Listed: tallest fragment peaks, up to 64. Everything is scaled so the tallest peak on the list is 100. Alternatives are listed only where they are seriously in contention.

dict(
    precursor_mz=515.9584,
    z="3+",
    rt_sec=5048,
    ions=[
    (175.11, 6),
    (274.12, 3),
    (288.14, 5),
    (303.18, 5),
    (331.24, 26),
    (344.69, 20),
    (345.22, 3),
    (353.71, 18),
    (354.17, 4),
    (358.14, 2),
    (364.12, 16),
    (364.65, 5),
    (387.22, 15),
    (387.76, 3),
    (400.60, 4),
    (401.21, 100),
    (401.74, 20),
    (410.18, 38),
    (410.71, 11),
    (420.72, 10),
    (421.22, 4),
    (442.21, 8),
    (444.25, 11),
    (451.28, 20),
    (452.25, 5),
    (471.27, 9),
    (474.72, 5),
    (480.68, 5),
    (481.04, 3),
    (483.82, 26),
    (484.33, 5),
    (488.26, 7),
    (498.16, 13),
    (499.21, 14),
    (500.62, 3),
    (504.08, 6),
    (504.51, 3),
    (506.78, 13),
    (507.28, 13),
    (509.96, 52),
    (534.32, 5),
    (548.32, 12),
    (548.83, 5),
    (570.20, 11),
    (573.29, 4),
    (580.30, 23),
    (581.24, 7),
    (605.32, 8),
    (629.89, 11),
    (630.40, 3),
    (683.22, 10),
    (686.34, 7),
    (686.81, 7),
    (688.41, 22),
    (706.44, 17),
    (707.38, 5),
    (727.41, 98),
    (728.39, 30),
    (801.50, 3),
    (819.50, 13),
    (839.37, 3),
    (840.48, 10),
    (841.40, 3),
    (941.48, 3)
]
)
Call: (tmtpro)-TQATIFEYIR (prob. 50%); or (tmtpro)-TQATIFEYLR (prob. 50%)
What each peak is (best match): 401.21 b5-H2O^2+, 727.41 y5, 509.96 parent-H2O^3+, 410.18 b5^2+, 728.39 y5 iso1, 483.82 b6^2+, 580.30 y4, 688.41 b4-H2O, 451.28 y3, 353.71 b4^2+, 706.44 b4, 364.12 y5^2+, 506.78 y8^2+, 819.50 b5, 548.32 b7^2+, 629.89 b8^2+, 840.48 y6, 420.72 y6^2+, 471.27 y7^2+, 605.32 b3, 581.24 y4 iso1, 175.11 y1, 534.32 b2, 288.14 y2, 707.38 b4 iso1, 452.25 y3 iso1, 801.50 b5-H2O, 841.40 y6 iso1, 941.48 y7

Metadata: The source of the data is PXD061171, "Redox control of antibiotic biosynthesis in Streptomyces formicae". The biological material was derived from Streptomyces formicae. Sample details: material: whole-cell biomass; medium: SFM agar; time: 5 days growth. Proteins were proteolysed with trypsin. Instrument and fragmentation method: Orbitrap Eclipse, CID. Fragments were measured at unit resolution, so match them within 0.5 m/z.